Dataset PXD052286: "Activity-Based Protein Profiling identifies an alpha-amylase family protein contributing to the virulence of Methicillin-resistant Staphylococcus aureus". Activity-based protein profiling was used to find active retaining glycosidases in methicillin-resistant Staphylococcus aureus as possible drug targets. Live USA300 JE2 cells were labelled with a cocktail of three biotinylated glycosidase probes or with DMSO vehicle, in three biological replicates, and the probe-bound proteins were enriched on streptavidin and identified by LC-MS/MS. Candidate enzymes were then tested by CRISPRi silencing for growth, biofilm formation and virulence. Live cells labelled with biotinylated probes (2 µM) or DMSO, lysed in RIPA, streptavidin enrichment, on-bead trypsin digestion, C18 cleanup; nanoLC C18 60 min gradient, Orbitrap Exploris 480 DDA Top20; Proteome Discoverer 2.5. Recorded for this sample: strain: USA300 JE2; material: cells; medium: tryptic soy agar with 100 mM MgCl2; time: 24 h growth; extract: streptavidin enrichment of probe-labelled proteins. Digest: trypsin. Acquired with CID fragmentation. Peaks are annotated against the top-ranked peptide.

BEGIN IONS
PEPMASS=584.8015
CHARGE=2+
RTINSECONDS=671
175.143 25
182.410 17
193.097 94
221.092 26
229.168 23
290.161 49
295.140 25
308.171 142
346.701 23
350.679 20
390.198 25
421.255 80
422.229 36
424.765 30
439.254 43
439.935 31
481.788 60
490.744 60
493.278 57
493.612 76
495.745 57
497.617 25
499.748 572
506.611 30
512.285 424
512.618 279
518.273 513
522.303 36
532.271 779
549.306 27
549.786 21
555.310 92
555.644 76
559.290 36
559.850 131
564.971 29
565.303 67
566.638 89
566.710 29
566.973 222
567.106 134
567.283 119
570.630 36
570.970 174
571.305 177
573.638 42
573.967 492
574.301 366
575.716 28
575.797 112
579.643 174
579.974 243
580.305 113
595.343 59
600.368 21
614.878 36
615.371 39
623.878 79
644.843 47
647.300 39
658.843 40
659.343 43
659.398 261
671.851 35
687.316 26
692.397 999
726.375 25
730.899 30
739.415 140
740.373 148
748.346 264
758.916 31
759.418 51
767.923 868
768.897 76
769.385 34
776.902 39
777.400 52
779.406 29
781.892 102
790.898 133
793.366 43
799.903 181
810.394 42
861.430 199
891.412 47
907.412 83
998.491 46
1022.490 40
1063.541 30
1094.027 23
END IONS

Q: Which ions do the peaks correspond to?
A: 499.748: y9++; 748.346: y7; 861.430: y8; 308.171: b3; 575.797: p-H2O++; 421.255: b4; 490.744: y9-H2O++; 290.161: b3-H2O; 998.491: y9; 1022.490: b10; 647.300: y6; 522.303: b5; 779.406: b7; 390.198: y4

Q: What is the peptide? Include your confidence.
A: AVHLTEQGADK [firm, 99%]

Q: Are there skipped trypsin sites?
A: None were missed.

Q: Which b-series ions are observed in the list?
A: b3, b4, b5, b7 and b10.